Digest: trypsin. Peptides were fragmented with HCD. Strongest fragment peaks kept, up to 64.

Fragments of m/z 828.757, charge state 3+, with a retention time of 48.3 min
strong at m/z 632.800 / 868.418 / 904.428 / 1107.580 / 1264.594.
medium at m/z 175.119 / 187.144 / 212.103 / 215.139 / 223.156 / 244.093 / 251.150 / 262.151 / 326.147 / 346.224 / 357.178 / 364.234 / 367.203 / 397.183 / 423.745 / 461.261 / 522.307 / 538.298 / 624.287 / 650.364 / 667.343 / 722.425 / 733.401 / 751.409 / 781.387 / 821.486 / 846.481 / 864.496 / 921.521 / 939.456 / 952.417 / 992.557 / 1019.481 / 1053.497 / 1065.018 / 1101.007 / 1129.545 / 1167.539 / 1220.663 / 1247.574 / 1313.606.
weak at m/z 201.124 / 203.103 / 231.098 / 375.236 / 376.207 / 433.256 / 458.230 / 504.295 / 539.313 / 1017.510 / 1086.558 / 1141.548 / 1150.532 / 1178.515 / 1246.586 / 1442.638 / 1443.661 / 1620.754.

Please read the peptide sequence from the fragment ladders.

The precursor is at m/z 828.757, its charge is 3+, and its neutral mass is 2483.249 Da.

y ladder, starting at 19.018 for water plus a proton, read from the C-terminus:
y1 175.119: +156.101 = R
y2 262.151: +87.032 = S
y3 375.236: +113.085 = L/I
y4 538.298: +163.062 = Y
y5 667.343: +129.045 = E
y6 781.387: +114.044 = N
y7 868.418: +87.031 = S
y8 939.456: +71.038 = A
y9 1053.497: +114.041 = N
y10 1167.539: +114.042 = N
y11 1264.594: +97.055 = P
y? 1620.754: +356.160 = a gap, left open
Gap between the last y ion and the whole peptide (MH+): 863.50 = a gap, left open

b ions: N-terminus first, starting mass one proton (1.007):
b2 251.150: +250.143 = maybe H + L/I; order not shown
b3 364.234: +113.084 = L/I
b5 522.307: +158.073 = maybe A + S, or G + T; order not shown
b6 650.364: +128.057 = Q
b7 751.409: +101.045 = T
b8 864.496: +113.087 = L/I
b9 921.521: +57.025 = G
b10 992.557: +71.036 = A
b11 1107.580: +115.023 = D
b12 1220.663: +113.083 = L/I

So far the sequence reads [250.143 Da]L[158.073 Da]QTLGADLPNNASNEYLSR, with masses in place of the unread parts. I and L are not distinguished.

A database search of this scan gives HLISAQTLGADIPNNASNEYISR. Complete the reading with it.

- HL: calculated 250.143, observed 250.143
- SA: calculated 158.069, observed 158.073
Peptide mass: 2483.240 Da (calculated).

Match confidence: 0.99
Fragment matches: 175.119 y1, 262.151 y2, 375.236 y3, 538.298 y4, 667.343 y5, 781.387 y6, 868.418 y7, 939.456 y8, 1053.497 y9, 1167.539 y10, 1264.594 y11, 632.800 y11^2, 1620.754 y15, 251.150 b2, 364.234 b3, 522.307 b5, 650.364 b6, 751.409 b7, 376.207 b7^2, 864.496 b8, 921.521 b9, 461.261 b9^2, 992.557 b10, 1107.580 b11, 1220.663 b12, 1246.586 y11-H2O, 1247.574 y11-NH3, 624.287 y11-NH3^2, 346.224 b3-H2O, 433.256 b4-H2O, 504.295 b5-H2O, 733.401 b7-H2O, 367.203 b7-H2O^2, 846.481 b8-H2O, 423.745 b8-H2O^2, 223.156 a2, 187.144 internal TL-CO, 201.124 internal IS, 212.103 internal PN, 215.139 internal TL, 244.093 internal NE, 326.147 internal PNN, 357.178 internal LGAD, 397.183 internal PNNA